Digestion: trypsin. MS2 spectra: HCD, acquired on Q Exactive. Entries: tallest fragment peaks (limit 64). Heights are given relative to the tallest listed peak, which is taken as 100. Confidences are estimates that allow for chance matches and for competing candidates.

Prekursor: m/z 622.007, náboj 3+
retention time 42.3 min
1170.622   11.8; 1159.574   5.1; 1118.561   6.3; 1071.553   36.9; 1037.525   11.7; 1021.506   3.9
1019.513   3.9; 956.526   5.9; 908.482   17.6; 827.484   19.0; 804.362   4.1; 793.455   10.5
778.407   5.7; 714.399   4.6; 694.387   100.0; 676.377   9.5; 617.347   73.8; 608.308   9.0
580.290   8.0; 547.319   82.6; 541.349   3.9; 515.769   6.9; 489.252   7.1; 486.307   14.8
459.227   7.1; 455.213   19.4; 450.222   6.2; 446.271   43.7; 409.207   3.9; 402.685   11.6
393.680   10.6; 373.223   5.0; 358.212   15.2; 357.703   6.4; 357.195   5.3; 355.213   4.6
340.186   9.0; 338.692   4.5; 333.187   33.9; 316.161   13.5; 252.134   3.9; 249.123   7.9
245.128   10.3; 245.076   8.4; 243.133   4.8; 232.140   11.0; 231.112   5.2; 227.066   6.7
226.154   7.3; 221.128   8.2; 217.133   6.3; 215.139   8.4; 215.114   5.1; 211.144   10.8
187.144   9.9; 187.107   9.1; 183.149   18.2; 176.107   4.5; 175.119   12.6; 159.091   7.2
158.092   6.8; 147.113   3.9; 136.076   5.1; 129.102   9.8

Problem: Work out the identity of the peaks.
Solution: y1 +R at 175.119, y2 +G at 232.140, y3 +T at 333.187, y4 +I at 446.271, y5 +T at 547.319, y6 +F at 694.387, y7 +V at 793.455, y8 +D at 908.482, y9 +E at 1037.525, b2 +KP at 226.154, b3 +F at 373.223, b4 +L at 486.307, b5 +M at 617.347, b6 +P at 714.399, b6^2 at 357.703, b7 +I at 827.484, b8 +E at 956.526, b9 +D at 1071.553, b10 +V at 1170.622, y1-17 at 158.092, y2-17 at 215.114, y3-17 at 316.161, y6-18 at 676.377, y6-18^2 at 338.692, y9-18 at 1019.513, b3-18 at 355.213, PI-28 internal at 183.149, TI-28 internal at 187.144, PI internal at 211.144, TI internal at 215.139, PF-28 internal at 217.133, FT-28 internal at 221.128, ED-18 internal at 227.066, FT-18 internal at 231.112, IE internal at 243.133, ED internal at 245.076, PF internal at 245.128, FT internal at 249.123, PIE internal at 340.186, PFL internal at 358.212, PIED internal at 455.213, PFLM internal at 489.252

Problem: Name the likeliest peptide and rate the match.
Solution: KPFLMPIEDVFTITGR (firm, 99%)

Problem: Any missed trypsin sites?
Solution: None were missed.

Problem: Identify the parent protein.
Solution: Elongation factor Tu (tufA, F4LRF2, Tepidanaerobacter acetatoxydans), residues 214 to 229.

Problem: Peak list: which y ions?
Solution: y1, y2, y3, y4, y5, y6, y7, y8 and y9.

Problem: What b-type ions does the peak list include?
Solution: b2, b3, b4, b5, b6, b7, b8, b9 and b10.